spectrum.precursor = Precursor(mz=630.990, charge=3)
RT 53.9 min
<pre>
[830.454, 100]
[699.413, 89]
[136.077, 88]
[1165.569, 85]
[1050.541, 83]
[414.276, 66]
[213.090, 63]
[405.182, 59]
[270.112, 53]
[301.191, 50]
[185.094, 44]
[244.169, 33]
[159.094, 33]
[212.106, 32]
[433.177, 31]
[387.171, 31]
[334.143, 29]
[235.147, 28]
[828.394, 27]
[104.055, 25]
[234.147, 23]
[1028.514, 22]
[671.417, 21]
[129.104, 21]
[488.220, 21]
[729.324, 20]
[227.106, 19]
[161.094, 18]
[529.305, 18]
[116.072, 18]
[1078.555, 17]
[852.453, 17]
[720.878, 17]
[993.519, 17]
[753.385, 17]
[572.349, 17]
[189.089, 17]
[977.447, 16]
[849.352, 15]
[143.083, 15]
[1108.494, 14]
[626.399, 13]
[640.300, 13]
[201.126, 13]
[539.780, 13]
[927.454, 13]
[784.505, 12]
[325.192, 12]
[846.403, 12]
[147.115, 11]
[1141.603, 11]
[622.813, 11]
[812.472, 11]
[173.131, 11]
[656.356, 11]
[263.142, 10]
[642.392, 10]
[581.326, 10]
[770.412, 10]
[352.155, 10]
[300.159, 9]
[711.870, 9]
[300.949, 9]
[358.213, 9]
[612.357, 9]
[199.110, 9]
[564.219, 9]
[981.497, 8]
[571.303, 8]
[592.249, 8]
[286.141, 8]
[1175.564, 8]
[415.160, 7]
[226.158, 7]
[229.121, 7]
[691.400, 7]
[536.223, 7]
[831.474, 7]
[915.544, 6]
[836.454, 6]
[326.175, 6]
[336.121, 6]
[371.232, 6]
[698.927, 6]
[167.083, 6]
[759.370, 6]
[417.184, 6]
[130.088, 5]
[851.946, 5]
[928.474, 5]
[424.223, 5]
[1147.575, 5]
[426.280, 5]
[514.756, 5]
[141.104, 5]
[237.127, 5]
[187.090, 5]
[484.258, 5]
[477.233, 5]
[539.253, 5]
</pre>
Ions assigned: y1-H2O at 129.104, y1-NH3 at 130.088, imm. Y at 136.077, y1 at 147.115, a2 at 161.094, b2 at 189.089, y2 at 234.147, b3-H2O at 334.143, b3 at 352.155, y4 at 477.233, y9^2 at 514.756, y10^2 at 571.303, y12^2 at 656.356, y13-H2O^2 at 711.870, y13^2 at 720.878, y6 at 729.324, y14^2 at 770.412, y7 at 828.394, y15^2 at 851.946, y9 at 1028.514, y10 at 1141.603
Candidate: STYVEGLLTVVHDQDSK - 90%
Modifications: none; Molecular formula: C82H131N21O30; Explained intensity: 19%; Backbone bonds with an ion: 11 of 16; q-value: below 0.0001; Neutral mass: 1889.948 Da
Further peaks fit a co-eluting peptide: DRTGLTDSMMIVTINPK (3+, m/z 631.33): y2 at 244.169, y3 at 358.213, y5 at 572.349, y6 at 671.417, b7 at 759.370, y7 at 784.505, b8 at 846.403, y8 at 915.544, b9 at 977.447, b10 at 1108.494

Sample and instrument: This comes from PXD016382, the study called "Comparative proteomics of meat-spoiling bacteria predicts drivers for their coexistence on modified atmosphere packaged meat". Recorded for this sample: material: bacterial cells; medium: meat simulation medium; time: exponential growth phase. Protease for the digest: trypsin. Recorded with HCD fragmentation (instrument: Q Exactive HF-X).